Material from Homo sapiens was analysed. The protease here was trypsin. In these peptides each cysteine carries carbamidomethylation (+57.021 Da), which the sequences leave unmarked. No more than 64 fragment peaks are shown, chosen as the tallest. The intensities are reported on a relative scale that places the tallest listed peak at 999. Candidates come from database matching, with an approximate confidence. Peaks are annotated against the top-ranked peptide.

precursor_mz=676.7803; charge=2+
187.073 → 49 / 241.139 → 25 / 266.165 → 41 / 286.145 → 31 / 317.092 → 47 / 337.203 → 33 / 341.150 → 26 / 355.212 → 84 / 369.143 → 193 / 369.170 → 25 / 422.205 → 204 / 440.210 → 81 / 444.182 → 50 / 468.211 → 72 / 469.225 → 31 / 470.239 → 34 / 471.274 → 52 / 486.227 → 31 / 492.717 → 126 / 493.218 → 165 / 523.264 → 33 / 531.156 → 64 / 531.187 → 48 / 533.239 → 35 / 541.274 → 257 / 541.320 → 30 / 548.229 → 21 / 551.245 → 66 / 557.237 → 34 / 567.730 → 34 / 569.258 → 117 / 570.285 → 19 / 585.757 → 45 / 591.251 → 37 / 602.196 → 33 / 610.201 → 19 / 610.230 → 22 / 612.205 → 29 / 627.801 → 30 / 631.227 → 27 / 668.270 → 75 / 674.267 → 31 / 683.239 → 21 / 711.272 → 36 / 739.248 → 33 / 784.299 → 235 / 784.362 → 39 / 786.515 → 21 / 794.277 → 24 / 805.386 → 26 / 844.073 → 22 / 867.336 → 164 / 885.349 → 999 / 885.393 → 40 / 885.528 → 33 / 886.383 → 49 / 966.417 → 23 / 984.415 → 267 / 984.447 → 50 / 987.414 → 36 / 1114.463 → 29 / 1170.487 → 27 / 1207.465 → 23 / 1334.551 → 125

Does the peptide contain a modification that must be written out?
Yes, this peptide carries cyclisation to pyroglutamate on the N-terminus and phosphorylation on Y7.

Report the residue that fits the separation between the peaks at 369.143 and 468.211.
The match is valine (V): gap 99.068, residue mass 99.068.

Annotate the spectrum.
355.21 y3 +AHK | 470.24 y4 +D | 541.27 y5 +A | 784.30 y6 +Y[Phospho] | 885.35 y7 +T | 984.42 y8 +V | 492.72 y8^2+ | 557.24 y9^2+ +E | 1170.49 y10 +G | 369.14 b4 | 468.21 b5 +V | 569.26 b6 +T | 266.17 y2-H2O | 337.20 y3-H2O | 523.26 y5-H2O | 867.34 y7-H2O | 966.42 y8-H2O | 548.23 y9-H2O^2+ | 551.25 b6-H2O | 794.28 b7-H2O | 627.80 precursor-H3PO4^2+ | 668.27 precursor-NH3^2+ | 187.07 internal GE

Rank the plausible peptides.
[Gln->pyro-Glu]-QAGEVTY[Phospho]ADAHK (99%)

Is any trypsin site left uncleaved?
It has none.

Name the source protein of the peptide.
Serine/arginine-rich splicing factor 4 (SRSF4, Q08170), residues 126 to 137 (shared; other genes: 1).

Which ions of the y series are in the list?
y3, y4, y5, y6, y7, y8, y9 and y10.